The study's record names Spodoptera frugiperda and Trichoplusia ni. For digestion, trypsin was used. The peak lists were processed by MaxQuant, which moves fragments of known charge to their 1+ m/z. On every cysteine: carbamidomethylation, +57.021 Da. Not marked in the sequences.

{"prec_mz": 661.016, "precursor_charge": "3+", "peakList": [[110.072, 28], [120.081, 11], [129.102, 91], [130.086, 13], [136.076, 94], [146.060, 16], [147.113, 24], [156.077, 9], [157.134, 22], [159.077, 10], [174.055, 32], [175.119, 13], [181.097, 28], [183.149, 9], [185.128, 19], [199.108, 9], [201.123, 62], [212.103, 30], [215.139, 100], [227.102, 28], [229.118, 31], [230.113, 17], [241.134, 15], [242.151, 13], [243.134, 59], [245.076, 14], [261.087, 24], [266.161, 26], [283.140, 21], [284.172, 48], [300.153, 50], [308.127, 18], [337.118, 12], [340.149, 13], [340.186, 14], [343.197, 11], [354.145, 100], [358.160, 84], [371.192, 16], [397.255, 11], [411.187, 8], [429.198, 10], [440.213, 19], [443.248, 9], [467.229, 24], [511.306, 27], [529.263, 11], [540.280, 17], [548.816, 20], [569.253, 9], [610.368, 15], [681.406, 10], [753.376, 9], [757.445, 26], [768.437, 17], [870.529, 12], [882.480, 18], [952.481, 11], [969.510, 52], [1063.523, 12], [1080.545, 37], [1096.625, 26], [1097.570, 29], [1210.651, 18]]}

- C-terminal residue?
  K (lysine).

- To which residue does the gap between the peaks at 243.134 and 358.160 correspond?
  The step is 115.026; aspartate (D) has residue mass 115.027 and matches it.

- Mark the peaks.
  {"a2+": 215.139, "y1-H2O+": 129.102, "b3+": 358.160, "b2+": 243.134, "y9+": 969.510, "int DLA": 300.153, "y2+": 284.172, "y10-NH3+": 1080.545, "int AAS-H2O": 212.103, "y10+": 1097.570, "imm H": 110.072, "y2-H2O+": 266.161, "y1+": 147.113, "y11+": 1210.651, "y8+": 882.480, "int AAS": 230.113, "y7+": 768.437, "y10-H2O++": 540.280, "int DLAA": 371.192, "y5+": 610.368, "y1-NH3+": 130.086, "b3-H2O+": 340.149, "y3+": 397.255, "int LAAS": 343.197, "y9-NH3+": 952.481, "y6+": 681.406, "int EDLA": 429.198, "b8-H2O+": 753.376}

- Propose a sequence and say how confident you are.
  LEDLAASAIQSNSAVNIHK 98%

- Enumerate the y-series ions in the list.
  y1, y2, y3, y5, y6, y7, y8, y9, y10 and y11.

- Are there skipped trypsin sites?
  None present.